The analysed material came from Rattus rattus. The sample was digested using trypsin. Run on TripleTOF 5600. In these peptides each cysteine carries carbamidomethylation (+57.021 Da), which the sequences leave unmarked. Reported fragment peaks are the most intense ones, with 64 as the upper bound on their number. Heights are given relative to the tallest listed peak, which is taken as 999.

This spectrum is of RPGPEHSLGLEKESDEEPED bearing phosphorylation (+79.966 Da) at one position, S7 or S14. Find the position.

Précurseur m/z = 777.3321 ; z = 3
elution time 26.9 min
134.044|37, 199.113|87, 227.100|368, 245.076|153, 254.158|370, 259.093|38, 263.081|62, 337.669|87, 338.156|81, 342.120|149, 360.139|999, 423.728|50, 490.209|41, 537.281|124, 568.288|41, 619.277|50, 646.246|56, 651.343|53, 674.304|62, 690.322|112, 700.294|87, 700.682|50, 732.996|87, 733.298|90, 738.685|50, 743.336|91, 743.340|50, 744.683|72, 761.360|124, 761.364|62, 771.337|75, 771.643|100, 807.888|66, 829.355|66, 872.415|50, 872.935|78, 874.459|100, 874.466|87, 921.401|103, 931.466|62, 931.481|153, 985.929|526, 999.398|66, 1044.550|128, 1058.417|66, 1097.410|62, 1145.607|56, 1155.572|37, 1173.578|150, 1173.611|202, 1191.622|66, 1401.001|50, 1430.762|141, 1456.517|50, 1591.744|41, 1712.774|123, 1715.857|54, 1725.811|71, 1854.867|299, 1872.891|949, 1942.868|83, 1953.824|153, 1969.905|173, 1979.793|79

Localized to S14: RPGPEHSLGLEKES(ph)DEEPED. The observation of b9 at 931.481, b11 at 1173.611 and b13 at 1430.762 is consistent with S14 and inconsistent with S7.

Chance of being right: 0.99
Peak identities: 134.04: y1 | 227.10: internal PE | 245.08: y2-H2O | 254.16: b2 | 259.09: internal EE | 337.67: b6^2 | 360.14: y3 | 537.28: b5 | 651.34: b12^2 | 744.68: p-H3PO4^3 | 761.36: b7 | 771.34: p-H2O^3 | 771.64: p-NH3^3 | 807.89: b15-H3PO4^2 | 872.42: b16-H3PO4^2 | 874.46: b8 | 921.40: b16^2 | 931.48: b9 | 985.93: b17^2 | 1044.55: b10 | 1145.61: a11 | 1155.57: b11-H2O | 1173.61: b11 | 1430.76: b13 | 1456.52: y12 | 1712.77: b15 | 1872.89: b17-H3PO4 | 1953.82: b17-NH3 | 1969.91: b18-H3PO4